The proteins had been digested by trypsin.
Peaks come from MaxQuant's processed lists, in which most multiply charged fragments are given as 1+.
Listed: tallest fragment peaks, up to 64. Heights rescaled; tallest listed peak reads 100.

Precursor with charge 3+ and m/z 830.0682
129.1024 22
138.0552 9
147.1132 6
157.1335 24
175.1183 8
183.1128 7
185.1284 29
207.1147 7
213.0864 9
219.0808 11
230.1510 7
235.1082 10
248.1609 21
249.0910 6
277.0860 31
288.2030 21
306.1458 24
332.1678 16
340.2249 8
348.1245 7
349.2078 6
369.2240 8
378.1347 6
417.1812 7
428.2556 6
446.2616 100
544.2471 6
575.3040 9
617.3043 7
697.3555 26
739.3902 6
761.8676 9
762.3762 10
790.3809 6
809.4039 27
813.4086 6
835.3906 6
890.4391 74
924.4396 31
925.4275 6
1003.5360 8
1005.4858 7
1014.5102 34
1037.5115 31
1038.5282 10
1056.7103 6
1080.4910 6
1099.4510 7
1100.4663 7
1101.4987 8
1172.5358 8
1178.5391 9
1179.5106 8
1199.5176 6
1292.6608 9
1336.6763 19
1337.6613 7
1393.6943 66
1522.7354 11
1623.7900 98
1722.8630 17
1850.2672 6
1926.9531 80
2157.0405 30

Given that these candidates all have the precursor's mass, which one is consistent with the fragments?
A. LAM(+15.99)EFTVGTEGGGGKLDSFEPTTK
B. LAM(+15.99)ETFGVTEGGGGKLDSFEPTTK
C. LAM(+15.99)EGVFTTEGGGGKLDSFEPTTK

B
In terms of matched b and y ions, the counts are 19 for A, 21 for B and 19 for C.

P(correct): 99%
Fragment assignments: 129.1024: y1-H2O | 147.1132: y1 | 157.1335: a2 | 185.1284: b2 | 207.1147: int. SF-CO | 219.0808: int. AM(+15.99) | 230.1510: y2-H2O | 235.1082: int. SF | 248.1609: y2 | 249.0910: int. M(+15.99)E-CO | 277.0860: int. M(+15.99)E | 306.1458: int. TFG | 332.1678: b3 | 348.1245: int. AM(+15.99)E | 349.2078: y3 | 378.1347: int. M(+15.99)ET | 428.2556: y4-H2O | 446.2616: y4 | 544.2471: b5-H2O | 575.3040: y5 | 697.3555: y14 2+ | 761.8676: y15 2+ | 762.3762: y15 2+ M+1 | 809.4039: y7 | 890.4391: y18 2+ | 924.4396: y8 | 1005.4858: y20-H2O 2+ | 1014.5102: y20 2+ | 1037.5115: y9 | 1336.6763: y13 | 1393.6943: y14 | 1522.7354: y15 | 1623.7900: y16 | 1722.8630: y17 | 1926.9531: y19 | 2157.0405: y21